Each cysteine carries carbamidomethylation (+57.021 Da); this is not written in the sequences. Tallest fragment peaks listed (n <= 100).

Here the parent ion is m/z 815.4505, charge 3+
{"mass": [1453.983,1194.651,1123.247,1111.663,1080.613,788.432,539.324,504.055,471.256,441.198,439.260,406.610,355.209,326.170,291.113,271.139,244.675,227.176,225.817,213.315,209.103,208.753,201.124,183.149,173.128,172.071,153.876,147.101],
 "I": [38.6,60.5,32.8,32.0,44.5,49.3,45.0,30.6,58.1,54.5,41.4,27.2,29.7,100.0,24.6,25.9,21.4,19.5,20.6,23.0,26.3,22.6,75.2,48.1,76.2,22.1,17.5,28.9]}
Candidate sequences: {"SLGNVIDPLDIINGIELEALHAK": "high"}
PTMs: none
Molecular formula: C109H182N28O35
Monoisotopic mass: 2443.3322 Da
Precursor mass error: -1.1 ppm
Species: Madurella mycetomatis
Neutral mass: 2443.330 Da
Order taken from the database: S1-L2, G3-V5, I6-I12, G14-E18, A19-L20, H21-K23
Fragment matches: 173.128 a2, 201.124 b2, 271.139 internal-GNV, 326.170 internal-IDP, 355.209 y3, 441.198 internal-DPLD, 471.256 b5, 539.324 y5, 1080.613 y10, 1194.651 y11

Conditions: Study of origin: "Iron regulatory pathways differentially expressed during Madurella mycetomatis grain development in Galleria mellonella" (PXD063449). The sample was prepared from Madurella mycetomatis. Sample conditions: strain: MM55; material: mycelia; treatment: iron limitation; time: 7 days; medium: iron-deplete yeast nitrogen base with glucose and glutamine, pH 6.5; extract: SDS lysate, FASP tryptic digest. Peptides were produced with trypsin as the protease. MS2 spectra: HCD, acquired on Q Exactive.